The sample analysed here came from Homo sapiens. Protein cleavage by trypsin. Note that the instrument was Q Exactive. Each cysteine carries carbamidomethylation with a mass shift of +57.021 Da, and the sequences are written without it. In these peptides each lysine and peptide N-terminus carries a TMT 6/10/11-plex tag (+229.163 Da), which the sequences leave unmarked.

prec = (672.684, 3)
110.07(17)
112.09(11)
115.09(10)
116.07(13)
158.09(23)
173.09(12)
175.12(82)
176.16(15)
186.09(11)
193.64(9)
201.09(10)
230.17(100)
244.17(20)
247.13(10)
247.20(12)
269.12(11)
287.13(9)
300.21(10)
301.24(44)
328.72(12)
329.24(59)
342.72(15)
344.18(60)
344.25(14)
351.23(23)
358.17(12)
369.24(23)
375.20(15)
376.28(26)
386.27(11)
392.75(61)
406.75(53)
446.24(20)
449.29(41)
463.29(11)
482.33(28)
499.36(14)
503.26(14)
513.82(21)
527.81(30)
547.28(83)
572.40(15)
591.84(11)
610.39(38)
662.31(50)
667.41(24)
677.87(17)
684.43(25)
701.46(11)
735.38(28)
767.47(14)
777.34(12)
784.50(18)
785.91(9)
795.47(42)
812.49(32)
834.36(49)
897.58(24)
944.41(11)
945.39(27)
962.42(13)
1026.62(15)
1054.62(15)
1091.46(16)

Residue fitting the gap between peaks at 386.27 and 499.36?
The peaks are 113.09 apart, matching leucine or isoleucine (L/I) with residue mass 113.08.

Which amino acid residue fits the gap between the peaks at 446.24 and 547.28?
Here the gap is 101.04, a match for threonine (T) with its residue mass of 101.05.

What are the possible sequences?
RLQGQLEQGDDTAAER [0.99]

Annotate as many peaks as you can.
175.12 y1
375.20 y3
446.24 y4
547.28 y5
662.31 y6
777.34 y7
834.36 y8
962.42 y9
1091.46 y10
386.27 b1
193.64 b1^2
499.36 b2
684.43 b4
342.72 b4^2
812.49 b5
406.75 b5^2
463.29 b6^2
1054.62 b7
527.81 b7^2
591.84 b8^2
677.87 b10^2
735.38 b11^2
785.91 b12^2
158.09 y1-17
287.13 y2-17
358.17 y3-17
944.41 y9-18
945.39 y9-17
482.33 b2-17
610.39 b3-17
667.41 b4-17
795.47 b5-17
784.50 a5
1026.62 a7
173.09 internal TA
186.09 internal QG
201.09 internal AE
112.09 imm(R-17)
230.17 tag ion

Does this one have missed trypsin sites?
1, on the C-terminal side of R1.

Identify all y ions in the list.
y1, y3, y4, y5, y6, y7, y8, y9 and y10.